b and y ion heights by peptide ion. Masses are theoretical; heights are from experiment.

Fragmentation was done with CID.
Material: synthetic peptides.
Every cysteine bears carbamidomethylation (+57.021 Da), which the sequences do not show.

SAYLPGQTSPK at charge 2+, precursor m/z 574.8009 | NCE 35
-----
714.378 | 1.00 = y7
435.224 | 0.35 = b4
322.140 | 0.33 = b3
495.766 | 0.33 = y9^2+
827.462 | 0.17 = y8
357.693 | 0.08 = y7^2+
990.525 | 0.05 = y9
414.235 | 0.04 = y8^2+
331.198 | 0.02 = y3
532.277 | 0.02 = b5
617.325 | 0.02 = y6
818.404 | 0.02 = b8
905.436 | 0.02 = b9
-----

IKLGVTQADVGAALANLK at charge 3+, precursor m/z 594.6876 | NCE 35
-----
757.457 | 1.00 = y8
629.398 | 0.56 = y6
558.361 | 0.48 = y5
445.277 | 0.45 = y4
700.435 | 0.25 = y7
669.393 | 0.21 = b14^2+
770.938 | 0.19 = y16^2+
463.769 | 0.18 = b9^2+
926.531 | 0.16 = b9
513.303 | 0.14 = b10^2+
612.408 | 0.14 = b6
374.240 | 0.13 = y3
428.766 | 0.13 = y9^2+
577.332 | 0.12 = b12^2+
1025.599 | 0.12 = b10
704.912 | 0.11 = b15^2+
511.360 | 0.10 = b5
856.525 | 0.10 = y9
761.933 | 0.07 = b16^2+
541.814 | 0.06 = b11^2+
585.828 | 0.06 = y12^2+
685.886 | 0.06 = y14^2+
740.466 | 0.06 = b7
636.351 | 0.05 = y13^2+
971.552 | 0.05 = y10
242.186 | 0.04 = b2
811.504 | 0.04 = b8
315.203 | 0.03 = y6^2+
350.721 | 0.03 = y7^2+
379.232 | 0.03 = y8^2+
521.798 | 0.03 = y11^2+
818.475 | 0.03 = b17^2+
834.986 | 0.03 = y17^2+
1082.620 | 0.03 = b11
370.737 | 0.02 = b7^2+
406.255 | 0.02 = b8^2+
412.292 | 0.02 = b4
486.280 | 0.02 = y10^2+
714.396 | 0.02 = y15^2+
1042.589 | 0.02 = y11
1153.658 | 0.02 = b12
260.197 | 0.01 = y2
355.270 | 0.01 = b3
1224.695 | 0.01 = b13
-----

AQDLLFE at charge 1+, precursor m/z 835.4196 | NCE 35
-----
688.366 | 1.00 = b6
541.298 | 0.68 = b5
428.214 | 0.13 = b4
315.130 | 0.08 = b3
636.324 | 0.07 = y5
295.129 | 0.02 = y2
408.213 | 0.02 = y3
521.297 | 0.02 = y4
764.383 | 0.02 = y6
-----

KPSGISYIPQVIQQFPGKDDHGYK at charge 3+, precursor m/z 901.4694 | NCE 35
-----
1016.480 | 1.00 = y9
1100.076 | 0.96 = b20^2+
846.472 | 0.72 = b8
1110.558 | 0.47 = y19^2+
504.257 | 0.44 = y4
1042.562 | 0.34 = b19^2+
1163.548 | 0.31 = y10
928.968 | 0.29 = y16^2+
1287.653 | 0.29 = y23^2+
843.964 | 0.28 = b15^2+
1239.127 | 0.26 = y22^2+
770.430 | 0.24 = b14^2+
1170.652 | 0.24 = b11
921.001 | 0.21 = b17^2+
985.510 | 0.21 = y17^2+
1283.736 | 0.21 = b12
919.427 | 0.20 = y8
1195.611 | 0.20 = y21^2+
1168.605 | 0.19 = b21^2+
619.283 | 0.16 = y5
1197.116 | 0.15 = b22^2+
766.878 | 0.14 = y13^2+
1071.583 | 0.14 = b10
734.310 | 0.13 = y6
880.442 | 0.13 = y15^2+
1278.648 | 0.13 = b23^2+
585.830 | 0.12 = b11^2+
733.388 | 0.11 = b7
816.412 | 0.10 = y14^2+
892.491 | 0.10 = b16^2+
1067.042 | 0.10 = y18^2+
367.198 | 0.09 = y3
582.278 | 0.09 = y10^2+
1167.100 | 0.09 = y20^2+
483.293 | 0.08 = b5
508.743 | 0.08 = y9^2+
862.405 | 0.08 = y7
1411.794 | 0.08 = b13
1686.921 | 0.08 = b15
642.372 | 0.06 = b12^2+
706.401 | 0.06 = b13^2+
1291.607 | 0.06 = y11
1419.665 | 0.06 = y12
1532.749 | 0.06 = y13
710.336 | 0.05 = y12^2+
1539.853 | 0.05 = b14
310.176 | 0.04 = y2
370.208 | 0.04 = b4
536.295 | 0.04 = b10^2+
570.325 | 0.04 = b6
646.307 | 0.04 = y11^2+
1856.929 | 0.04 = y16
472.266 | 0.03 = b9^2+
367.659 | 0.02 = y6^2+
423.740 | 0.02 = b8^2+
460.217 | 0.02 = y8^2+
943.525 | 0.02 = b9
-----

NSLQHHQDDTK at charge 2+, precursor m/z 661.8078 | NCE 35
-----
1075.455 | 1.00 = b9
880.391 | 0.52 = y7
743.332 | 0.43 = y6
248.160 | 0.41 = y2
580.284 | 0.28 = b5
960.428 | 0.26 = b8
538.231 | 0.22 = b9^2+
561.270 | 0.22 = y9^2+
588.755 | 0.17 = b10^2+
604.786 | 0.17 = y10^2+
717.343 | 0.17 = b6
363.187 | 0.15 = y3
606.273 | 0.15 = y5
845.401 | 0.15 = b7
478.214 | 0.13 = y4
315.166 | 0.11 = b3
1008.449 | 0.09 = y8
440.699 | 0.07 = y7^2+
1121.533 | 0.04 = y9
1176.503 | 0.04 = b10
202.082 | 0.02 = b2
443.225 | 0.02 = b4
-----

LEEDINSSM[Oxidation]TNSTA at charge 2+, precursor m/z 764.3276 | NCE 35
-----
928.368 | 1.00 = y9
600.288 | 0.79 = b5
714.330 | 0.60 = b6
814.325 | 0.49 = y8
727.293 | 0.48 = y7
801.362 | 0.23 = b7
640.261 | 0.20 = y6
888.395 | 0.15 = b8
493.225 | 0.14 = y5
1035.430 | 0.13 = b9
1250.521 | 0.10 = b11
487.203 | 0.08 = b4
1156.479 | 0.08 = y11
1337.553 | 0.08 = b12
1041.452 | 0.07 = y10
372.177 | 0.06 = b3
243.134 | 0.03 = b2
1136.478 | 0.03 = b10
278.135 | 0.02 = y3
-----

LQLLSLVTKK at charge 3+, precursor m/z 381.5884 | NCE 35
-----
451.308 | 1.00 = y8^2+
242.150 | 0.16 = b2
376.255 | 0.15 = y3
515.337 | 0.14 = y9^2+
394.766 | 0.08 = y7^2+
475.324 | 0.06 = y4
675.440 | 0.04 = y6
238.166 | 0.03 = y4^2+
668.434 | 0.03 = b6
338.224 | 0.02 = y6^2+
355.234 | 0.02 = b3
555.350 | 0.02 = b5
294.708 | 0.01 = y5^2+
588.408 | 0.01 = y5
-----

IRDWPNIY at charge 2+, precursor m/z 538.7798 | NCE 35
-----
448.243 | 1.00 = b7^2+
895.478 | 0.39 = b7
782.394 | 0.16 = b6
182.081 | 0.15 = y1
571.299 | 0.15 = b4
506.261 | 0.12 = y4
391.701 | 0.08 = b6^2+
295.165 | 0.05 = y2
385.219 | 0.01 = b3
409.208 | 0.01 = y3
482.238 | 0.01 = y7^2+
668.352 | 0.01 = b5
-----

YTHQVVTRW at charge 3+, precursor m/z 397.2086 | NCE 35
-----
462.246 | 1.00 = y3
463.254 | 0.59 = y7^2+
513.778 | 0.58 = y8^2+
561.314 | 0.47 = y4
315.156 | 0.21 = b5^2+
364.690 | 0.20 = b6^2+
629.304 | 0.19 = b5
493.264 | 0.15 = b8^2+
265.118 | 0.10 = b2
281.161 | 0.10 = y4^2+
530.236 | 0.07 = b4
205.097 | 0.06 = y1
660.383 | 0.05 = y5
231.627 | 0.04 = y3^2+
361.198 | 0.04 = y2
330.695 | 0.03 = y5^2+
788.441 | 0.02 = y6
402.177 | 0.01 = b3
-----

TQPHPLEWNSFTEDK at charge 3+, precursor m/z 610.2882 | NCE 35
-----
800.376 | 1.00 = y13^2+
230.114 | 0.08 = b2
726.330 | 0.06 = y6
552.267 | 0.05 = b9^2+
639.298 | 0.05 = y5
683.320 | 0.04 = y11^2+
840.373 | 0.04 = y7
578.251 | 0.03 = y9^2+
595.783 | 0.03 = b10^2+
803.405 | 0.03 = b7
464.225 | 0.02 = b4
492.230 | 0.02 = y4
495.246 | 0.02 = b8^2+
513.730 | 0.02 = y8^2+
674.362 | 0.02 = b6
841.876 | 0.02 = b14^2+
1365.632 | 0.02 = y11
402.206 | 0.01 = b7^2+
784.362 | 0.01 = b13^2+
989.484 | 0.01 = b8
1026.453 | 0.01 = y8
-----